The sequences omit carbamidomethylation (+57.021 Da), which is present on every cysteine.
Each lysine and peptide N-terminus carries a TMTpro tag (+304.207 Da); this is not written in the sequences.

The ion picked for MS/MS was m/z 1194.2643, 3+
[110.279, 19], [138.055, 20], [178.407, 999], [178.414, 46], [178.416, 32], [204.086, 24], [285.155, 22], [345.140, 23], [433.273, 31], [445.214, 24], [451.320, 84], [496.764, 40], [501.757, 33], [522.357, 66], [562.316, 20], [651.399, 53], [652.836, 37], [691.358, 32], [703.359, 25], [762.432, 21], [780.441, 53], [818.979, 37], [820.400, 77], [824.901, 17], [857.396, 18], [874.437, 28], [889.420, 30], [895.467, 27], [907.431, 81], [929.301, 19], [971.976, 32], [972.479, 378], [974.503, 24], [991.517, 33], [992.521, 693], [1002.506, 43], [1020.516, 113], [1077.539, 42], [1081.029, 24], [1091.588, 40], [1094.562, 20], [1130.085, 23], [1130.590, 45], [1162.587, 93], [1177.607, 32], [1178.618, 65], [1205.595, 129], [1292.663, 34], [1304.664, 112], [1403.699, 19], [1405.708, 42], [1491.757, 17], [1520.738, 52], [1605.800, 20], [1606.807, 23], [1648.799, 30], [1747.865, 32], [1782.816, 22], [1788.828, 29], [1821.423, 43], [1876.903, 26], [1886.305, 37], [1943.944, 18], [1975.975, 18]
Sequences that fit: {"QEEESLGQVTDQVEVNAQNSVPDEEAK": 0.99}
Elemental formula: C137[13C]14H244N36[15N]4O59; Theoretical neutral mass: 3579.7673 Da; Error: +1.0 ppm; Share of listed intensity explained: 51%; Organism: Homo sapiens
Interpreted peaks: 451.32 is y1, 522.36 is y2, 651.40 is y3, 780.44 is y4, 895.47 is y5, 992.52 is y6, 496.76 is y6(2+), 1091.59 is y7, 1178.62 is y8, 1292.66 is y9, 1491.76 is y11, 1605.80 is y12, 433.27 is b1, 562.32 is b2, 691.36 is b3, 820.40 is b4, 907.43 is b5, 1020.52 is b6, 1077.54 is b7, 1205.60 is b8, 1304.66 is b9, 1405.71 is b10, 1520.74 is b11, 1648.80 is b12, 1747.87 is b13, 1876.90 is b14, 1975.98 is b15, 762.43 is y4-H2O, 974.50 is y6-H2O, 1403.70 is y10-NH3, 889.42 is b5-H2O, 1002.51 is b6-H2O, 1177.61 is a8, 285.16 is internal GQV, 345.14 is internal TDQ, 1606.81 is y12 isotope

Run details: Sample organism: Homo sapiens. The sample: strain: HCT116; material: cell lysate; extract: soluble fraction after 48-58 °C heat gradient; multiplexed treatments: water control, O-acetyl-ADP-ribose, ADP-ribose, nicotinamide, NAD, AMP (1 mM each). The proteins underwent trypsin digestion. Instrument used: Orbitrap Fusion Lumos. Fragmentation used: HCD.